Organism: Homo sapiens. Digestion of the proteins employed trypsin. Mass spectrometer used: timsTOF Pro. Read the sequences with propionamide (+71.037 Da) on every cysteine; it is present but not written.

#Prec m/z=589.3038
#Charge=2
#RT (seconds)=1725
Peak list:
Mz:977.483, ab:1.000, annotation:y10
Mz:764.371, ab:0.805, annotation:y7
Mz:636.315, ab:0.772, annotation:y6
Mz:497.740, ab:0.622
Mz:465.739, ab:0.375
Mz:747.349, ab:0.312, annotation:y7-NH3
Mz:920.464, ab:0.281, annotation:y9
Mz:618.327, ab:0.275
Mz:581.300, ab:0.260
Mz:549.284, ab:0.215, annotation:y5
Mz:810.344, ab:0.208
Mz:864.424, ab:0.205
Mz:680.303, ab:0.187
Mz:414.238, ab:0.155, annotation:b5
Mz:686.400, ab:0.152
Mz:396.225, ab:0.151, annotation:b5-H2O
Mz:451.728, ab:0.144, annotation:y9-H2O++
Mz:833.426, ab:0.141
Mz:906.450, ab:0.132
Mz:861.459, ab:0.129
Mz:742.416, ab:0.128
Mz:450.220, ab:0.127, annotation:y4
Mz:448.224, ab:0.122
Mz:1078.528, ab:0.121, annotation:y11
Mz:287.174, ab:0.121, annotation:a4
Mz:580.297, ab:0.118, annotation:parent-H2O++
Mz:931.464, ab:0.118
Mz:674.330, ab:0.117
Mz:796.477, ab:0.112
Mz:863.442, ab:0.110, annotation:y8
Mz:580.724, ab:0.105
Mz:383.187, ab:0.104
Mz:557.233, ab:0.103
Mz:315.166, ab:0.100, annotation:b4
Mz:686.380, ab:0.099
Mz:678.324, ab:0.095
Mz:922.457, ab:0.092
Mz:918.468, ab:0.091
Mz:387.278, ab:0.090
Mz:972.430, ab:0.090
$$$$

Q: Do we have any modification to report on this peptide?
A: No, none.

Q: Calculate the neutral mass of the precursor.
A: 1176.593 Da; that is (m/z − 1.00728) times 2.

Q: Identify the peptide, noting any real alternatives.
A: VTGGVQSVMGSR
Probability: 99%